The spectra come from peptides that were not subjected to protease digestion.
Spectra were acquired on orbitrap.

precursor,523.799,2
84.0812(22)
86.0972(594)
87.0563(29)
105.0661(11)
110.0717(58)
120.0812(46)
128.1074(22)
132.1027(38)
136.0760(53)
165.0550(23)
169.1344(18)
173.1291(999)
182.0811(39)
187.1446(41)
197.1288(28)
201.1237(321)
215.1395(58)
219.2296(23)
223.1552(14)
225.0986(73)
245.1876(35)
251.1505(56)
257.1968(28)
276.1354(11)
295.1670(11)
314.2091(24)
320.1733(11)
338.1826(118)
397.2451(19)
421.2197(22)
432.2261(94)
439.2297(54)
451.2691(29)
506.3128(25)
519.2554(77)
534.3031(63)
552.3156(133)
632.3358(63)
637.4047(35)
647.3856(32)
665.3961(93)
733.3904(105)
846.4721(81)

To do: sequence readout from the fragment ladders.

Since the precursor at m/z 523.799 has charge 2+, its neutral mass is 1045.583 Da.

y ladder as read from the C-terminus, with water plus a proton (19.018) as the base:
y1 182.0811: +163.0633 = Y
y2 295.1670: +113.0859 = L/I
y3 432.2261: +137.0591 = H
y4 519.2554: +87.0293 = S
y5 632.3358: +113.0804 = L/I
y6 733.3904: +101.0546 = T
y7 846.4721: +113.0817 = L/I
Gap from the last y ion to MH+: 200.12 = tentatively L/I + S, or T + V, order unknown

With a proton (1.007) as the starting point, the b ladder from the N-terminus reads:
b2 201.1237: +200.1164 = tentatively L/I + S, or T + V, order unknown
b3 314.2091: +113.0854 = L/I

Partial sequence: [200.1164]LTLSHLY. Read L as L or I.

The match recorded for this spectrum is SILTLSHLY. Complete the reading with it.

- SI: calculated 200.116, observed 200.1164
Calculated mass 1045.581 Da; observed 1045.583 Da.

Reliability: high
Assigned peaks: imm. L/I 86.10, imm. H 110.07, imm. Y 136.08, a2 173.13, y1 182.08, internal LT-CO 187.14, internal LT-H2O 197.13, b2 201.12, internal LT 215.14, internal HL-CO 223.16, internal SH 225.10, internal HL 251.15, y2 295.17, b3 314.21, internal LSH-H2O 320.17, internal LSH 338.18, b4-H2O 397.25, y3 432.23, internal TLSH 439.23, internal LSHL 451.27, y4 519.26, y5 632.34, y6 733.39, y7 846.47